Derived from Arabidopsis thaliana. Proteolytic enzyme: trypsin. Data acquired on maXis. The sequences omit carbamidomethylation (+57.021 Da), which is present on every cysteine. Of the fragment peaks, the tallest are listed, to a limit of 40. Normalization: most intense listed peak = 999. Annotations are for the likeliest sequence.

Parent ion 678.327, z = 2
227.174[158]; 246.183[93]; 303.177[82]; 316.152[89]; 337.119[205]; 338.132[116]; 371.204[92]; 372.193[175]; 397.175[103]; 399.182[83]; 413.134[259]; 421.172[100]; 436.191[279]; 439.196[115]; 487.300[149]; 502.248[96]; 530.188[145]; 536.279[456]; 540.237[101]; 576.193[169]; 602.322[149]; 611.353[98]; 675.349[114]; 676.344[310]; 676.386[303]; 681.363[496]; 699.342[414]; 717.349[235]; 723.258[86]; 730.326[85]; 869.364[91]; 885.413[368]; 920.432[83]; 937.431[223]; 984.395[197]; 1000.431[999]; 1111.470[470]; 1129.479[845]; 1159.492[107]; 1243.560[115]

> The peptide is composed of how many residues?
The peptide has 11 residues.

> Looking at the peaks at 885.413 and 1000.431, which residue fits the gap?
The interval measures 115.018 and matches asparagine (N) with deamidation, residue mass 115.027.

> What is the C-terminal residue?
K = lysine.

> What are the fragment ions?
y4 (536.279) | y5 (699.342) | y7 (885.413) | y8 (1000.431) | y9 (1129.479) | b2 (227.174) | y3-18 (371.204) | y9-18 (1111.470) | internal YFQ (439.196)

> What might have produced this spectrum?
- LLEN[+0.9840]GEYFQNK, probability 99%

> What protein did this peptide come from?
Kinase family with ARM repeat domain-containing protein (CTEXP, F4II29), residues 277 to 287; it is shared, with other genes numbering 2.

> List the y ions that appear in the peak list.
y4, y5, y7, y8 and y9.